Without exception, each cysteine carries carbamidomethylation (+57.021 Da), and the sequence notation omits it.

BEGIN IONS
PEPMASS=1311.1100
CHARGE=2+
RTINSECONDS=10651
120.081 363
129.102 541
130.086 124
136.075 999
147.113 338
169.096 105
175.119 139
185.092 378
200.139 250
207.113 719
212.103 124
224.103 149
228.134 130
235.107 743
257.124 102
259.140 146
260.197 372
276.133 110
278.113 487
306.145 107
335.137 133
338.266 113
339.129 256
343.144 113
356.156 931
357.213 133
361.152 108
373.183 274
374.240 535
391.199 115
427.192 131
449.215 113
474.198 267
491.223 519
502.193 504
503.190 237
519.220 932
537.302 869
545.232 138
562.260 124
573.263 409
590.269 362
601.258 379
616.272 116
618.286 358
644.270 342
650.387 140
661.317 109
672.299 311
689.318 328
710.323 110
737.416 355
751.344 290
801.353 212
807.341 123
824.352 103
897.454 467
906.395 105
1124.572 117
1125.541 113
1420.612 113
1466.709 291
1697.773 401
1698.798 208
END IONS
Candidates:
1. AYAPSGNYVACGGLDNICSIYNLK with an M+1 precursor [85%]
Modified residues: only the fixed ones
Monoisotopic mass: 2619.2098 Da
Matched intensity: 58%
Backbone bonds with an ion: 13 of 23
Precursor neutral mass: 2620.205 Da (M+1 peak)
Order taken from the database: A1-Y2, P4-Y8, A10-C11, G12-D15, N16-I17
Interpreted peaks: 147.113 is y1, 260.197 is y2, 374.240 is y3, 537.302 is y4, 650.387 is y5, 737.416 is y6, 897.454 is y7, 1124.572 is y9, 1466.709 is y13, 1697.773 is y15, 235.107 is b2, 306.145 is b3, 824.352 is b8, 129.102 is y1-H2O, 130.086 is y1-NH3, 357.213 is y3-NH3, 644.270 is b7-NH3, 807.341 is b8-NH3, 906.395 is b9-NH3, 207.113 is a2, 228.134 is internal-GGL, 335.137 is internal-GNY, 343.144 is internal-ICS-H2O, 356.156 is internal-PSGN, 361.152 is internal-ICS, 391.199 is internal-IYN, 503.190 is internal-DNIC, 519.220 is internal-PSGNY, 618.286 is internal-PSGNYV, 136.075 is immonium Y

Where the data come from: Organism of origin: Homo sapiens. Sample conditions: material: peripheral blood mononuclear cells; treatment: inflammatory stimulation plus dexamethasone; extract: nuclear proteins; method: Q Exactive LC-MS/MS. Ions fragmented via HCD.